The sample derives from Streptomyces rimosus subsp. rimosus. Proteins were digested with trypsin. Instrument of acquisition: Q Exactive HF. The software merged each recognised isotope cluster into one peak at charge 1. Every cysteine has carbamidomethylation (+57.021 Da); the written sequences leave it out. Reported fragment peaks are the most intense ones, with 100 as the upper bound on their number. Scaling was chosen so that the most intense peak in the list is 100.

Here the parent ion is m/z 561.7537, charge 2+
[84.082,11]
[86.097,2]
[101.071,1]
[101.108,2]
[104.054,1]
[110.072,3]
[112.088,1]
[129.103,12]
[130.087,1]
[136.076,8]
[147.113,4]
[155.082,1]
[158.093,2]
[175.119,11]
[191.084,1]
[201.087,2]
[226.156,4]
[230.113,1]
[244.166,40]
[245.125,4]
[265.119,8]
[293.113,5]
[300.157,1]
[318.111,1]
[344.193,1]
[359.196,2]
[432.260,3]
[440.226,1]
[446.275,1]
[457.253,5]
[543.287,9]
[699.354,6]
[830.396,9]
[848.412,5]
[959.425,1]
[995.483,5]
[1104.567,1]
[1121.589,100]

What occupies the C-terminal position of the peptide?
The residue is arginine (R).

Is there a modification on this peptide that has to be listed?
None.

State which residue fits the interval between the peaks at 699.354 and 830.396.
Taking the difference yields 131.042, in agreement with methionine (M), residue mass 131.040.

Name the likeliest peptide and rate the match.
YEMGGQPGQR
Posterior probability: 99%
Close rivals: none

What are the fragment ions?
175.119 y1; 457.253 y4; 699.354 y7; 830.396 y8; 293.113 b2; 158.093 y1-NH3; 440.226 y4-NH3; 265.119 a2; 318.111 int. EMG; 101.071 immonium Q; 104.054 immonium M; 112.088 immonium R-NH3; 136.076 immonium Y

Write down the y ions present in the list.
y1, y4, y7 and y8.

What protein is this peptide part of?
Endonuclease III (pdg, A0ABY3Z225), residues 407 to 416.

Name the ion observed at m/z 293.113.
That peak, m/z 293.113, is b2: the first 2 residues (YE), charge 1+.

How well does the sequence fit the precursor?
Calculated m/z: 561.7535; error: +0.4 ppm.